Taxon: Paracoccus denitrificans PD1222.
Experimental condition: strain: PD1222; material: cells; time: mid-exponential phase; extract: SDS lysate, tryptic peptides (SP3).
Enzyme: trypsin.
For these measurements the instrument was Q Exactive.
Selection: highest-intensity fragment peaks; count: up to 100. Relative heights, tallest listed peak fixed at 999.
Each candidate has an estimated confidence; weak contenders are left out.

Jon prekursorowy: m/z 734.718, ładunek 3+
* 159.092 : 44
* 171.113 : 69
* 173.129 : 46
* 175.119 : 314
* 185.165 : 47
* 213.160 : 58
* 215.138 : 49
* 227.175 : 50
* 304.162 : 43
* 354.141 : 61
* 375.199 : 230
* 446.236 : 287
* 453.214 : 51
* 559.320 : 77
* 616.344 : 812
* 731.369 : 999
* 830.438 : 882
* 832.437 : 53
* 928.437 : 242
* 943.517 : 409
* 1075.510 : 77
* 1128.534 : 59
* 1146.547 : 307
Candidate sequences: {"AVGTQGGEIDFALLVDGLAAER": 0.99}
Mods: none
Molecular formula: C96H156N26O33
Theoretical neutral mass: 2201.1328 Da
Cleavages seen: 13 of 21
Protein: Multifunctional fusion protein (cysC, A1BAB6)
Position in protein: 73-94
Stretches of unproven order: A1-V2, G3-D10
Annotation:
171.113 → b2
175.119 → y1
185.165 → internal LV-CO
213.160 → internal LV
227.175 → internal LL
304.162 → y2
375.199 → y3
446.236 → y4
559.320 → y5
616.344 → y6
731.369 → y7
830.438 → y8
928.437 → b10
943.517 → y9
1075.510 → b11
1128.534 → b12-H2O
1146.547 → b12